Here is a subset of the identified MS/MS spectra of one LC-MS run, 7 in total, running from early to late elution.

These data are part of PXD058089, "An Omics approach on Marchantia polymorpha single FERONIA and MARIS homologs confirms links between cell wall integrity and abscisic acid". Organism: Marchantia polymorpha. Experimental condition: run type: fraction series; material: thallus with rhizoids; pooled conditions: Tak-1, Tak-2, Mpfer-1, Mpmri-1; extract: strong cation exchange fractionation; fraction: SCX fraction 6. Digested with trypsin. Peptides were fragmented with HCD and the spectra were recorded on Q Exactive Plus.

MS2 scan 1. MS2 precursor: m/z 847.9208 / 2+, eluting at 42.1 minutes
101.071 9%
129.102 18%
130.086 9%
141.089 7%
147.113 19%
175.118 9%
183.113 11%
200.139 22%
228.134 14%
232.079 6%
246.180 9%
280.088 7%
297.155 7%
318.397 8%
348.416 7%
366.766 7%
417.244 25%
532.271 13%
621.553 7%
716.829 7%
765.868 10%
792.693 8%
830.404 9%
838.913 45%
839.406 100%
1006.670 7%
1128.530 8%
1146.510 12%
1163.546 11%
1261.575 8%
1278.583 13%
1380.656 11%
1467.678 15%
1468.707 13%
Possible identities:
1. QVSYTVVRDDN[Deamidated]GNVK, 90%
Precursor error: -0.0 ppm
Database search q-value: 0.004
Peak labels:
y1 +K	147.113
y2 +V	246.180
y4 +GN	417.244
y5 +N[Deamidated]	532.271
y12	1380.656
b2 +QV	228.134
b10	1163.546
b11 +N[Deamidated]	1278.583
y1-H2O	129.102
y1-NH3	130.086
b3-H2O	297.155
b11-NH3	1261.575
b13-NH3^2+	716.829
b14-H2O^2+	765.868
a1	101.071
a2	200.139
precursor-H2O^2+	838.913
precursor-NH3^2+	839.406

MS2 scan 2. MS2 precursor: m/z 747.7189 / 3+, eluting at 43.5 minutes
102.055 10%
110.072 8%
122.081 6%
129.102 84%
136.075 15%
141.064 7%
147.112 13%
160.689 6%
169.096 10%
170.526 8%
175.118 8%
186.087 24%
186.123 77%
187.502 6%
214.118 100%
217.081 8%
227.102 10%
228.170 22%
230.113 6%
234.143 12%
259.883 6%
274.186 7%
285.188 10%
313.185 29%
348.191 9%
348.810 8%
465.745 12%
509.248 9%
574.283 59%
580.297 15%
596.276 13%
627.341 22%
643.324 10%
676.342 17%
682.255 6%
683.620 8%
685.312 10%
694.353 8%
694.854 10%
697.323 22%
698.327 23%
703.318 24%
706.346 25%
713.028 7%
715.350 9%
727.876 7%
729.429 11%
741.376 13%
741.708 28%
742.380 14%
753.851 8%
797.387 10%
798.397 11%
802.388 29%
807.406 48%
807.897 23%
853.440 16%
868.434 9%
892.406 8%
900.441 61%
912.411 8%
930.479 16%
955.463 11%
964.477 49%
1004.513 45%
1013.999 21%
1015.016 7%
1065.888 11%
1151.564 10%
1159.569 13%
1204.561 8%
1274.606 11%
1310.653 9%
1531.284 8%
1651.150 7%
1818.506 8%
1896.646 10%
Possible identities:
1. NVVKGEPEIDTQKVEPENSK with an M+1 precursor, 99%
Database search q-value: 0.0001
Peak labels:
y1 +K	147.112
y2 +S	234.143
y3 +N	348.191
y5 +PE	574.283
y6 +E	703.318
y7 +V	802.388
y8 +K	930.479
y8^2+	465.745
y10^2+ +TQ	580.297
y11 +D	1274.606
y12^2+ +I	694.353
y14^2+ +PE	807.406
y16^2+ +GE	900.441
y17^2+ +K	964.477
y17^3+	643.324
y18^2+ +V	1013.999
y18^3+	676.342
b2 +NV	214.118
b3 +V	313.185
b6 +KGE	627.341
b8 +PE	853.440
b12	1310.653
y1-H2O	129.102
y4-H2O^2+	230.113
y6-H2O	685.312
y14-H2O^2+	798.397
y17-H2O^2+	955.463
a2	186.123
a3	285.188
precursor-H2O^3+	741.376
precursor-NH3^3+	741.708
internal DT	217.081
internal EP	227.102
internal VK	228.170
immonium E	102.055
y12^2+ iso1	694.854

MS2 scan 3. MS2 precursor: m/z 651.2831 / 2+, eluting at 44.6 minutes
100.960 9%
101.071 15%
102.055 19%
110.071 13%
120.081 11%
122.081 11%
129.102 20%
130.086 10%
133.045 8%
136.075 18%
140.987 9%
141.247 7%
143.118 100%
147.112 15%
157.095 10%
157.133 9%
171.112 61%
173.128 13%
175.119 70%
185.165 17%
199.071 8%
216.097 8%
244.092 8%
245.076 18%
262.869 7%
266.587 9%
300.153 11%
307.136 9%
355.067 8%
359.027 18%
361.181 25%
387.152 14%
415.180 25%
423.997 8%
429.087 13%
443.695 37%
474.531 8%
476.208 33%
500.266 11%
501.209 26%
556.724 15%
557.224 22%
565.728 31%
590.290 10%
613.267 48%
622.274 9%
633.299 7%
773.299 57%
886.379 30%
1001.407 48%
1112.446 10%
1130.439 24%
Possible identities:
1. GLEDLC[Carbamidomethyl]HDADR with an M+1 precursor, 99%
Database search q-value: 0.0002
Peak labels:
y1 +R	175.119
y3 +AD	361.181
y4 +D	476.208
y5 +H	613.267
y5^2+	307.136
y6 +C[Carbamidomethyl]	773.299
y6^2+	387.152
y7 +L	886.379
y7^2+	443.695
y8 +D	1001.407
y8^2+	501.209
y9 +E	1130.439
y9^2+	565.728
y10^2+ +L	622.274
b2 +GL	171.112
b3 +E	300.153
b4 +D	415.180
y9-H2O	1112.446
y9-H2O^2+	556.724
a2	143.118
internal ED	245.076
immonium E	102.055
immonium H	110.071
y9-H2O^2+ iso1	557.224

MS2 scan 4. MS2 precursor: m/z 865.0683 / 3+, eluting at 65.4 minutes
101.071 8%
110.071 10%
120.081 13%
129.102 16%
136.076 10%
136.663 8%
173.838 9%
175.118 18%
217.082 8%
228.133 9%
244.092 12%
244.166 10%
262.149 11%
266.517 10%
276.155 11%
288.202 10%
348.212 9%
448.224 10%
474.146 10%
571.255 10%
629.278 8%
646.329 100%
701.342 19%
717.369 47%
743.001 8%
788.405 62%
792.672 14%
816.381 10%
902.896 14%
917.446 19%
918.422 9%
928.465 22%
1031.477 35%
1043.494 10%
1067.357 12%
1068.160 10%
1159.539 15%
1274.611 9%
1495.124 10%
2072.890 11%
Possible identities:
1. KDSEQLN[Deamidated]LGGDTSSGANEAAPTWSR with an M+1 precursor, 85%
2. KDSEQLNLGGDTSSGANEAAPTWSR with an M+2 precursor, 5%
The 1 Da shift has two readings: isotope or deamidation.
Peak labels for the first candidate:
y1 +R	175.118
y2 +S	262.149
y3 +W	448.224
y5 +PT	646.329
y6 +A	717.369
y7 +A	788.405
y8 +E	917.446
y9 +N	1031.477
y11 +GA	1159.539
b6	701.342
b7 +N[Deamidated]	816.381
b10 +LGG	1043.494
b18^2+	902.896
b11-NH3^2+	571.255
internal SE	217.082
internal LGG	228.133
internal NE	244.092
immonium Q	101.071

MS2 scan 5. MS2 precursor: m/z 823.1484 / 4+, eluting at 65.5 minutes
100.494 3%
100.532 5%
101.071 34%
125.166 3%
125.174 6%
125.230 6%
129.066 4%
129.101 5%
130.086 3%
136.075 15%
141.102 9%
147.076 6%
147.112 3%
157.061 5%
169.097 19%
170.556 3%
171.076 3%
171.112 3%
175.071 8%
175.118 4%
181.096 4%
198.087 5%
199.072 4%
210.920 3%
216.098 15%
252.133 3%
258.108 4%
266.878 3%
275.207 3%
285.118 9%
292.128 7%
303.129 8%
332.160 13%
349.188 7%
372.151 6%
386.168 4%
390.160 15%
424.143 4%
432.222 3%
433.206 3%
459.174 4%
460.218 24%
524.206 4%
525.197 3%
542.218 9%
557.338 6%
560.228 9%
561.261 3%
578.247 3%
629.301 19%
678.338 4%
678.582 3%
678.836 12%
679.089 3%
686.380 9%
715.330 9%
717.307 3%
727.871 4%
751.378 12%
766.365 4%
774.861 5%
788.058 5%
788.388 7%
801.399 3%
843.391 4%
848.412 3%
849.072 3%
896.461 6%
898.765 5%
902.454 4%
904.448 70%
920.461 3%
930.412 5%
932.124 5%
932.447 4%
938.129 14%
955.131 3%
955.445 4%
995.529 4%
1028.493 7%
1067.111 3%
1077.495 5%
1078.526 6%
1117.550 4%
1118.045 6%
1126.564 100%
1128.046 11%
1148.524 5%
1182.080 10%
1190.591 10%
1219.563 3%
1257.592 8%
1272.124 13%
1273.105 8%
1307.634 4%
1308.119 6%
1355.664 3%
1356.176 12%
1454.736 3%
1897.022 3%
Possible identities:
1. SSQSSTPAYQPVTMRPVDVPEETDEGPQKK with an M+1 precursor, 99%
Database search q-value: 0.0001
Peak labels:
y1 +K	147.112
y2 +K	275.207
y5 +GPQ	557.338
y6 +E	686.380
y8 +TD	902.454
y11 +PEE	1257.592
y11^2+	629.301
y12^2+ +V	678.836
y18^2+	1028.493
y20^2+ +PV	1126.564
y20^3+	751.378
y21^2+ +Q	1190.591
y22^2+ +Y	1272.124
y22^3+	848.412
y23^2+ +A	1307.634
y24^2+ +P	1356.176
y24^3+	904.448
y25^3+ +T	938.129
b2 +SS	175.071
b3 +Q	303.129
b4 +S	390.160
y1-H2O	129.101
y1-NH3	130.086
y20-H2O^2+	1117.550
y20-NH3^2+	1118.045
y21-NH3^2+	1182.080
b2-H2O	157.061
b3-H2O	285.118
b4-H2O	372.151
b6-H2O	560.228
a2	147.076
internal PA-CO	141.102
internal PA	169.097
internal SQ-H2O	198.087
internal SQ	216.098
internal YQ	292.128
internal PAY	332.160
internal TPAY	433.206
internal PAYQ	460.218
immonium Q	101.071
immonium Y	136.075

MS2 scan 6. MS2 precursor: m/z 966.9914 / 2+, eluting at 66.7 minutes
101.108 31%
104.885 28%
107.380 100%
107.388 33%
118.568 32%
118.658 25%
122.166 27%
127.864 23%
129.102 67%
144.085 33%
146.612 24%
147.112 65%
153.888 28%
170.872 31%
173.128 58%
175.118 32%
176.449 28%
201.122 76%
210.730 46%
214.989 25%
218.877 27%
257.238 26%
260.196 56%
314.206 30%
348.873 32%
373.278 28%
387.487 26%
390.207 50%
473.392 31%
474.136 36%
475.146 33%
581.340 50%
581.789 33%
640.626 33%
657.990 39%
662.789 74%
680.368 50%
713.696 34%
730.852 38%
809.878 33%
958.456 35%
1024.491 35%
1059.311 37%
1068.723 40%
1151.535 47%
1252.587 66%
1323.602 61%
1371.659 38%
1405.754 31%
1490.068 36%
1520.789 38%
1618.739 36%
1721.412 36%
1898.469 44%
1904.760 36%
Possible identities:
1. TVITGHATAGDEYGDALLK with an M+1 precursor, 99%
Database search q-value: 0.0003
Peak labels:
y1 +K	147.112
y2 +L	260.196
y3 +L	373.278
y11	1151.535
y12 +T	1252.587
y14^2+ +HA	730.852
y16 +TG	1618.739
y16^2+	809.878
b2 +TV	201.122
b3 +I	314.206
b7	680.368
b11	1024.491
y1-H2O	129.102
a2	173.128
immonium K	101.108

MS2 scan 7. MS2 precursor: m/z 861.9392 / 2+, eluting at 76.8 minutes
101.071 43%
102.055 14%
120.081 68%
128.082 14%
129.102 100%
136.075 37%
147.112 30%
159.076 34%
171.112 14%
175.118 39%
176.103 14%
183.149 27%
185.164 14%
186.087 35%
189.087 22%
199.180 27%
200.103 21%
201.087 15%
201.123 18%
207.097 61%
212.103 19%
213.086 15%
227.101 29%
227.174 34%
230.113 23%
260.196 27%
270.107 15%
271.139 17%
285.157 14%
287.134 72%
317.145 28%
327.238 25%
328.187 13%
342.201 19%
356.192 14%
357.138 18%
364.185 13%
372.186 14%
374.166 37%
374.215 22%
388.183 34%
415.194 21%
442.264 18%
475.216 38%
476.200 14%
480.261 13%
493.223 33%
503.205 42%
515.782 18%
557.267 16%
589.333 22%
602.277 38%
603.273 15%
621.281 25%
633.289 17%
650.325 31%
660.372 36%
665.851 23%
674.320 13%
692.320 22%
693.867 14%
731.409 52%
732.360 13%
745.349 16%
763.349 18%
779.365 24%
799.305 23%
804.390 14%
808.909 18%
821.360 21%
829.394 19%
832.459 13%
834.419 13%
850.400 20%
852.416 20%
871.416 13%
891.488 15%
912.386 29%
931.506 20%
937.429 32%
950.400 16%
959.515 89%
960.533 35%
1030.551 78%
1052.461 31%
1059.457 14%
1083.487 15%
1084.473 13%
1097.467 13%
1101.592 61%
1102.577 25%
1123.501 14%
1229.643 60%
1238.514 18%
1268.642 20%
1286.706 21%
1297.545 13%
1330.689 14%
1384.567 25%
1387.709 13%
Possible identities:
1. KVVDFAAEVAAQTGQTS with an M+1 precursor, 99%
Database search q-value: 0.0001
Peak labels:
y2 +TS	207.097
y5 +TGQ	493.223
y6 +Q	621.281
y7 +A	692.320
y8 +A	763.349
b3 +KVV	327.238
b4 +D	442.264
b5 +F	589.333
b6 +A	660.372
b7 +A	731.409
b9 +EV	959.515
b9^2+	480.261
b10 +A	1030.551
b10^2+	515.782
b11 +A	1101.592
b12 +Q	1229.643
b13 +T	1330.689
b13^2+	665.851
b14 +G	1387.709
b16^2+ +QT	808.909
y2-H2O	189.087
y3-H2O	317.145
y4-H2O	374.166
y5-H2O	475.216
y5-NH3	476.200
y6-H2O	603.273
y8-H2O	745.349
internal AAQ	271.139
internal QTG	287.134
internal AAQT	372.186
internal TGQT	388.183
internal QTGQ	415.194
immonium Q	101.071
immonium E	102.055
immonium F	120.081